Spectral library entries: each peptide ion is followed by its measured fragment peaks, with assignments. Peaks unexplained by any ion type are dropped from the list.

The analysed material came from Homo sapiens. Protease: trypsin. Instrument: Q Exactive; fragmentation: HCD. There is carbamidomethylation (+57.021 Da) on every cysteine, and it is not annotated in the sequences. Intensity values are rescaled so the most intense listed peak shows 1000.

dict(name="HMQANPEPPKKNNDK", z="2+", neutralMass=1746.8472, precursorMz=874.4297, masses=[940.5179, 808.3377, 269.1061, 582.2437, 1166.6124, 865.9175, 379.1537, 110.0713, 801.3754, 468.2013, 1351.6918, 865.4227, 397.1646, 490.2244, 1479.7532, 1280.6548, 1462.7294, 923.4932, 618.3187, 805.8987, 241.1115, 1258.6335, 843.4673, 922.5063, 323.2073, 1130.5310, 746.4081, 1149.5837, 376.1827, 554.2475, 740.3741, 792.8658, 731.8654, 1334.6665, 791.3105, 451.3033, 565.2154, 780.3418, 743.8601, 1148.5992, 440.2069, 1263.6298, 314.1456, 260.1055, 129.1022, 1461.7428, 445.1851, 797.3885], heights=[1000, 534, 517, 487, 471, 417, 279, 265, 233, 203, 178, 174, 170, 164, 157, 157, 144, 135, 128, 118, 92, 86, 82, 81, 75, 68, 66, 63, 61, 59, 57, 56, 54, 54, 49, 49, 47, 47, 46, 39, 39, 38, 38, 36, 35, 33, 32, 32], label=["y(8)", "b(7)", "b(2)", "b(5)", "y(10)", "precursor-17^2+", "b(3)-18", "immonium H", "b(14)^2+", "b(4)", "y(12)", "precursor-18^2+", "b(3)", "y(4)", "y(13)", "y(11)", "y(13)-17", "y(8)-17", "y(5)", "y(14)^2+", "a(2)", "b(11)", "y(7)", "y(8)-18", "internal PPK", "b(10)", "y(6)", "y(10)-17", "y(3)", "a(5)", "y(13)^2+", "b(14)-17^2+", "y(13)-17^2+", "y(12)-17", "b(7)-17", "internal PPKK", "b(5)-17", "a(7)", "b(13)^2+", "y(10)-18", "a(4)", "y(11)-17", "internal QAN", "internal MQ", "y(1)-18", "y(13)-18", "internal MQAN", "y(14)-17^2+"])
Estimated confidence: secure

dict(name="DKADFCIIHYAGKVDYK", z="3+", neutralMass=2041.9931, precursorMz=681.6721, masses=[129.1020, 310.1755, 900.4401, 226.1183, 943.4857, 110.0713, 1080.5442, 780.4229, 147.1125, 864.9217, 807.4077, 244.1288, 963.4571, 1193.6296, 709.3853, 315.1656, 136.0754, 425.2019, 540.7767, 867.4175, 130.0860, 850.3743, 297.1549, 737.2896, 423.1321, 550.7627, 430.1928, 494.1697, 524.2697, 292.1653, 120.0808, 809.9032, 675.9966, 891.4338, 227.1024], heights=[1000, 553, 371, 353, 344, 330, 310, 261, 227, 192, 156, 154, 148, 136, 136, 133, 126, 124, 112, 109, 101, 99, 90, 81, 78, 76, 75, 72, 65, 63, 63, 63, 58, 55, 53], label=["y(1)-18", "y(2)", "y(15)^2+", "b(2)-18", "y(8)", "immonium H", "y(9)", "y(7)", "y(1)", "y(14)^2+", "y(13)^2+", "b(2)", "b(8)", "y(10)", "y(6)", "b(3)", "immonium Y", "y(3)", "y(9)^2+", "b(15)^2+", "y(1)-17", "b(7)", "b(3)-18", "b(6)", "internal DFC", "b(9)^2+", "b(4)", "internal ADFC", "y(4)", "y(2)-18", "immonium F", "b(14)^2+", "precursor-17^3+", "y(15)-18^2+", "b(2)-17"])
Estimated confidence: secure

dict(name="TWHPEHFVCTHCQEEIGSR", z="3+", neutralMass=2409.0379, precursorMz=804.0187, masses=[993.4294, 110.0713, 425.1918, 708.3082, 880.3824, 978.4274, 1376.5646, 1115.4867, 662.6219, 1475.6339, 818.3979, 432.2555, 944.9036, 1216.5326, 235.1186, 811.8530, 1061.9589, 364.1608, 260.1390, 407.1813, 319.1718, 690.3400, 610.2966, 1622.7010, 558.2464, 984.4268, 561.2978, 346.1500, 511.2287, 738.3198, 688.7860, 770.3301, 1052.9542, 175.1187, 935.8963, 788.3444, 288.1335, 871.3757, 1277.5491, 285.1343, 608.7706, 1034.4818, 324.1447, 989.8953], heights=[1000, 581, 523, 289, 276, 249, 180, 123, 123, 114, 110, 91, 89, 88, 87, 86, 83, 82, 81, 76, 75, 71, 67, 66, 63, 61, 60, 59, 59, 52, 48, 47, 44, 42, 40, 38, 36, 31, 30, 28, 28, 27, 23, 21], label=["y(16)^2+", "immonium H", "b(3)", "y(17)^3+", "y(14)^2+", "y(8)", "y(11)", "y(9)", "y(16)^3+", "y(12)", "y(7)", "y(4)", "y(15)^2+", "y(10)", "internal HP", "y(13)^2+", "y(17)^2+", "internal HPE", "a(2)", "b(3)-18", "y(3)", "y(6)", "internal PEHFV", "y(13)", "y(9)^2+", "y(16)-18^2+", "y(5)", "internal HPE-18", "internal PEHF", "y(12)^2+", "y(11)^2+", "b(6)-18", "y(17)-18^2+", "y(1)", "y(15)-18^2+", "b(6)", "b(2)", "y(14)-18^2+", "b(10)-18", "internal HF", "y(10)^2+", "b(8)", "internal WH", "b(15)^2+"])
Estimated confidence: secure